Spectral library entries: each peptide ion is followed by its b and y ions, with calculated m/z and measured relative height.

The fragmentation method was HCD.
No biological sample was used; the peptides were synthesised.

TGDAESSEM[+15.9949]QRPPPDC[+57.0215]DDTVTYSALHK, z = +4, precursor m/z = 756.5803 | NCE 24
(159.076 26.7) [b2]
(274.103 46.7) [b3]
(284.172 3.3) [y2]
(345.140 20.0) [b4]
(410.222 16.7) [y7²⁺]
(459.756 10.0) [y8²⁺]
(474.183 20.0) [b5]
(510.280 3.3) [y9²⁺]
(555.325 16.7) [y5]
(561.215 3.3) [b6]
(604.746 26.7) [b11²⁺]
(705.322 6.7) [y12²⁺]
(718.388 20.0) [y6]
(749.677 6.7) [y19³⁺]
(792.691 20.0) [y20³⁺]
(807.839 3.3) [b15²⁺]
(819.436 60.0) [y7]
(821.702 40.0) [y21³⁺]
(850.713 100.0) [y22³⁺]
(859.888 6.7) [y15²⁺]
(893.727 66.7) [y23³⁺]
(908.415 66.7) [y16²⁺]
(917.406 40.0) [y24³⁺]
(918.504 20.0) [y8]
(955.748 30.0) [y25³⁺]
(974.755 6.7) [y26³⁺]
(986.465 10.0) [y17²⁺]
(1002.881 13.3) [b18²⁺]
(1019.552 6.7) [y9]
(1053.405 13.3) [b19²⁺]
(1102.939 3.3) [b20²⁺]
(1134.579 6.7) [y10]
(1208.485 16.7) [b11]

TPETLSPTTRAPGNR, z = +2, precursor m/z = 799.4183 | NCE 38
(175.119 92.9) [y1]
(199.108 73.2) [b2]
(328.150 89.3) [b3]
(429.198 55.4) [b4]
(443.236 71.4) [y4]
(485.265 35.7) [y9²⁺]
(514.273 64.3) [y5]
(528.781 32.2) [y10²⁺]
(542.282 14.3) [b5]
(585.323 14.3) [y11²⁺]
(629.314 14.3) [b6]
(635.847 100.0) [y12²⁺]
(700.368 16.1) [y13²⁺]
(748.894 78.6) [y14²⁺]
(969.522 23.2) [y9]
(1056.554 28.6) [y10]
(1084.563 16.1) [b10]
(1423.718 12.5) [b14]

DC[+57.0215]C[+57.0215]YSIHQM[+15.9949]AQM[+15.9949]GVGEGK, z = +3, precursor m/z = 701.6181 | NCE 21
(204.134 5.4) [y2]
(276.065 37.5) [b2]
(390.198 5.4) [y4]
(436.096 12.5) [b3]
(546.288 3.6) [y6]
(584.260 3.6) [y11²⁺]
(599.159 3.6) [b4]
(606.218 1.8) [b9²⁺]
(641.736 1.8) [b10²⁺]
(652.790 14.3) [y12²⁺]
(686.191 1.8) [b5]
(693.324 14.3) [y7]
(705.765 1.8) [b11²⁺]
(709.332 8.9) [y13²⁺]
(752.848 33.9) [y14²⁺]
(779.283 1.8) [b12²⁺]
(821.382 3.6) [y8]
(834.379 51.8) [y15²⁺]
(892.419 3.6) [y9]
(914.395 100.0) [y16²⁺]
(950.360 1.8) [b16²⁺]

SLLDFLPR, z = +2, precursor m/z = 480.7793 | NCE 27
(175.119 2.0) [y1]
(201.123 58.0) [b2]
(272.172 13.0) [y2]
(314.207 6.0) [b3]
(380.721 5.0) [y6²⁺]
(385.256 11.0) [y3]
(429.234 3.0) [b4]
(532.324 46.0) [y4]
(647.351 77.0) [y5]
(760.435 100.0) [y6]

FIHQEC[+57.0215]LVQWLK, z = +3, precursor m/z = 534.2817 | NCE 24
(147.113 18.0) [y1]
(260.197 8.0) [y2]
(261.160 3.0) [b2]
(287.671 6.0) [y4²⁺]
(328.164 8.0) [b5²⁺]
(337.205 17.0) [y5²⁺]
(393.747 5.0) [y6²⁺]
(398.219 6.0) [b3]
(408.179 55.0) [b6²⁺]
(446.276 24.0) [y3]
(464.721 27.0) [b7²⁺]
(473.763 5.0) [y7²⁺]
(514.255 8.0) [b8²⁺]
(526.277 5.0) [b4]
(574.335 90.0) [y4]
(578.284 5.0) [b9²⁺]
(655.320 16.0) [b5]
(670.843 22.0) [y10²⁺]
(673.403 100.0) [y5]
(727.385 8.0) [y11²⁺]
(786.487 28.0) [y6]
(815.350 42.0) [b6]
(928.435 33.0) [b7]
(946.518 4.0) [y7]
(1027.503 5.0) [b8]
(1155.562 5.0) [b9]

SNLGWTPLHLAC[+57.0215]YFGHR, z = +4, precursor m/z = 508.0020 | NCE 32
(175.119 14.0) [y1]
(185.103 1.0) [y3²⁺]
(202.082 100.0) [b2]
(258.638 6.0) [y4²⁺]
(312.178 6.0) [y2]
(315.166 8.0) [b3]
(340.169 3.0) [y5²⁺]
(369.199 44.0) [y3]
(372.188 3.0) [b4]
(420.185 5.0) [y6²⁺]
(455.703 3.0) [y7²⁺]
(457.564 11.0) [y11³⁺]
(491.247 11.0) [y12³⁺]
(512.245 6.0) [y8²⁺]
(516.268 34.0) [y4]
(560.301 1.0) [b10²⁺]
(580.775 59.0) [y9²⁺]
(595.819 2.0) [b11²⁺]
(637.317 14.0) [y10²⁺]
(679.331 18.0) [y5]
(685.843 93.0) [y11²⁺]
(736.367 62.0) [y12²⁺]
(829.406 4.0) [y13²⁺]
(839.362 20.0) [y6]
(857.917 16.0) [y14²⁺]
(859.411 1.0) [b15²⁺]
(910.399 43.0) [y7]
(1023.483 27.0) [y8]
(1160.542 10.0) [y9]
(1370.679 1.0) [y11]

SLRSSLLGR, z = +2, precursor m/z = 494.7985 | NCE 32
(175.119 61.0) [y1]
(201.123 34.0) [b2]
(232.140 17.0) [y2]
(322.690 2.0) [b6²⁺]
(345.224 14.0) [y3]
(357.224 26.0) [b3]
(394.741 17.0) [y7²⁺]
(444.257 5.0) [b4]
(451.283 8.0) [y8²⁺]
(458.309 12.0) [y4]
(531.289 9.0) [b5]
(545.341 31.0) [y5]
(632.373 100.0) [y6]
(644.373 51.0) [b6]
(757.457 50.0) [b7]
(814.478 41.0) [b8]

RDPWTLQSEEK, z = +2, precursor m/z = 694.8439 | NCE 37
(147.113 45.0) [y1]
(272.135 100.0) [b2]
(276.155 36.0) [y2]
(328.661 3.0) [b5²⁺]
(405.198 6.0) [y3]
(449.233 2.0) [b7²⁺]
(492.230 31.0) [y4]
(492.749 3.0) [b8²⁺]
(555.267 22.0) [b4]
(559.280 2.0) [y9²⁺]
(620.289 9.0) [y5]
(656.315 49.0) [b5]
(733.373 8.0) [y6]
(769.399 45.0) [b6]
(834.420 8.0) [y7]
(897.458 27.0) [b7]
(984.490 13.0) [b8]
(1020.500 2.0) [y8]
(1113.532 26.0) [b9]
(1117.552 9.0) [y9]
(1242.575 12.0) [b10]

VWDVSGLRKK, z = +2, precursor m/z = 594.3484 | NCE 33
(147.113 9.0) [y1]
(275.208 3.0) [y2]
(286.155 22.0) [b2]
(394.261 7.0) [y7²⁺]
(401.182 33.0) [b3]
(431.309 3.0) [y3]
(451.775 6.0) [y8²⁺]
(500.250 2.0) [b4]
(544.393 2.0) [y4]
(544.814 24.0) [y9²⁺]
(601.414 15.0) [y5]
(688.446 61.0) [y6]
(787.515 40.0) [y7]
(902.542 100.0) [y8]
(913.489 2.0) [b8]
(1041.584 3.0) [b9]
(1088.621 12.0) [y9]

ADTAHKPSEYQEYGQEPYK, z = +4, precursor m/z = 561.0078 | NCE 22
(147.113 3.0) [y1]
(187.071 2.0) [b2]
(204.118 1.0) [y3²⁺]
(310.176 1.0) [y2]
(332.669 2.0) [y5²⁺]
(361.179 4.0) [y6²⁺]
(407.229 17.0) [y3]
(410.191 5.0) [b11³⁺]
(442.711 10.0) [y7²⁺]
(453.205 7.0) [b12³⁺]
(496.215 1.0) [b5]
(526.567 3.0) [b14³⁺]
(536.271 12.0) [y4]
(550.754 7.0) [b10²⁺]
(612.267 2.0) [b16³⁺]
(614.783 29.0) [b11²⁺]
(624.310 1.0) [b6]
(664.330 9.0) [y5]
(679.305 100.0) [b12²⁺]
(721.363 57.0) [b7]
(760.836 10.0) [b13²⁺]
(789.347 6.0) [b14²⁺]
(853.376 4.0) [b15²⁺]
(884.415 16.0) [y7]
(917.898 3.0) [b16²⁺]
(1013.457 3.0) [y8]

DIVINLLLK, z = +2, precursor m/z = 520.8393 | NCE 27
(147.113 3.0) [y1]
(229.118 44.0) [b2]
(260.197 4.0) [y2]
(328.187 12.0) [b3]
(373.281 3.0) [y3]
(406.784 8.0) [y7²⁺]
(441.271 1.0) [b4]
(486.365 2.0) [y4]
(600.408 22.0) [y5]
(668.398 1.0) [b6]
(713.492 53.0) [y6]
(812.560 100.0) [y7]